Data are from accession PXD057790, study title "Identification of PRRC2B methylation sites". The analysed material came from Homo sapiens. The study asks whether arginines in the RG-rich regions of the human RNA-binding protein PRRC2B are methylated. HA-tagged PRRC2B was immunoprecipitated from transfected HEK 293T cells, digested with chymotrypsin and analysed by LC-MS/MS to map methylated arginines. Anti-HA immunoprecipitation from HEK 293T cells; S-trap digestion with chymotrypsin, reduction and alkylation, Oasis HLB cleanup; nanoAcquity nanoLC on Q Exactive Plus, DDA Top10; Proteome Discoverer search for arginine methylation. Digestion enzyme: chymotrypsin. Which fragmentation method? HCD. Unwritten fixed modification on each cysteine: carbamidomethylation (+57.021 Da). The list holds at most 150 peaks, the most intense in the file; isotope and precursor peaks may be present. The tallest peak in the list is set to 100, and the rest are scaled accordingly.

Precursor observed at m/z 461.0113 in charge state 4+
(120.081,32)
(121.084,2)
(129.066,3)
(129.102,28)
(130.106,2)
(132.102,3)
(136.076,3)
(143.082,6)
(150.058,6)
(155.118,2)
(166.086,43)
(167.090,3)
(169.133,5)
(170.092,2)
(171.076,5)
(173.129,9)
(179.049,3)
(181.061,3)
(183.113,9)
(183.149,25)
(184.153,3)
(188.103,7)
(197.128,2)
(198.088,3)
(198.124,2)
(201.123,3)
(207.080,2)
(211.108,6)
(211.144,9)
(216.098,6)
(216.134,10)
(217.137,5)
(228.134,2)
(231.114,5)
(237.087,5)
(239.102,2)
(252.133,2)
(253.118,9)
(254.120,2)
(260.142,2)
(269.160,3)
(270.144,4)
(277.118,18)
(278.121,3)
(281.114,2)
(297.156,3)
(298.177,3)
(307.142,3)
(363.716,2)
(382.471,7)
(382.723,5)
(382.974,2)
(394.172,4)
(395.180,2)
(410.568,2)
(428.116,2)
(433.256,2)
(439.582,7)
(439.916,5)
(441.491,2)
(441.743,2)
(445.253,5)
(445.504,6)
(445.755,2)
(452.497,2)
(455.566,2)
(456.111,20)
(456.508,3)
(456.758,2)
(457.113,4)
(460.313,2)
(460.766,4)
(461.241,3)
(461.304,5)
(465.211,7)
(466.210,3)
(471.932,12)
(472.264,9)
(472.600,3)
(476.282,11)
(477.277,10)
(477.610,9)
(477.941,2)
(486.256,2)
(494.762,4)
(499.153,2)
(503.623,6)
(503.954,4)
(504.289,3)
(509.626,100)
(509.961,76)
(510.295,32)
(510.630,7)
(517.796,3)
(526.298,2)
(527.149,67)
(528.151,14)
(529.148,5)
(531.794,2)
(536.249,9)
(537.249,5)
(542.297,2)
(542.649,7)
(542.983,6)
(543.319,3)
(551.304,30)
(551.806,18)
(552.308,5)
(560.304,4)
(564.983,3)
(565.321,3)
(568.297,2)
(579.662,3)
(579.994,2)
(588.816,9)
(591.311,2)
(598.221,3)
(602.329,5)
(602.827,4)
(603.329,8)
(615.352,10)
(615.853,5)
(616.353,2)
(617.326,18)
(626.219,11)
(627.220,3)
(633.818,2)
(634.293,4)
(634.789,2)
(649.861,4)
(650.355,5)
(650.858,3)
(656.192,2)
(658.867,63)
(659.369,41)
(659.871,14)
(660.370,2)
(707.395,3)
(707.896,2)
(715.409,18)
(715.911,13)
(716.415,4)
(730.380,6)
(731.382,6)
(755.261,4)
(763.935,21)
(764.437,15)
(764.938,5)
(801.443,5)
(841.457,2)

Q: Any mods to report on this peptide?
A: None.

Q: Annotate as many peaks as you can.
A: y1 +L 132.102, y4 +TSR 476.282, y5 +D 591.311, y7 +PI 801.443, y10++ +GSR 551.304, y11++ +K 615.352, y11+++ 410.568, y12++ +S 658.867, y12+++ 439.582, y13++ +I 715.409, y13+++ 477.277, y14++ +P 763.935, y14+++ 509.626, y14++++ 382.471, y15+++ +V 542.649, b2 +NT 216.098, y10-H2O++ 542.297, y12-H2O++ 649.861, y12-NH3++ 650.355, b2-H2O 198.088, b3-H2O 297.156, a2 188.103, parent-H2O++++ 456.508, parent-NH3++++ 456.758, int. TVP 298.177, y14++++ isotope 382.723, y14++++ 2nd isotope 382.974, y12+++ isotope 439.916, y13+++ isotope 477.610, y13+++ 2nd isotope 477.941, y14+++ isotope 509.961, y14+++ 2nd isotope 510.295, y14+++ 3rd isotope 510.630, y15+++ isotope 542.983, y15+++ 2nd isotope 543.319, y10++ isotope 551.806, y10++ 2nd isotope 552.308, y11++ isotope 615.853, y11++ 2nd isotope 616.353, y12-NH3++ isotope 650.858, y12++ isotope 659.369, y12++ 2nd isotope 659.871, y12++ 3rd isotope 660.370, y13++ isotope 715.911, y13++ 2nd isotope 716.415, y14++ isotope 764.437, y14++ 2nd isotope 764.938

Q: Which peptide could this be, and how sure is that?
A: NTVPISKGSRPIDTSRL (confidence 0.99)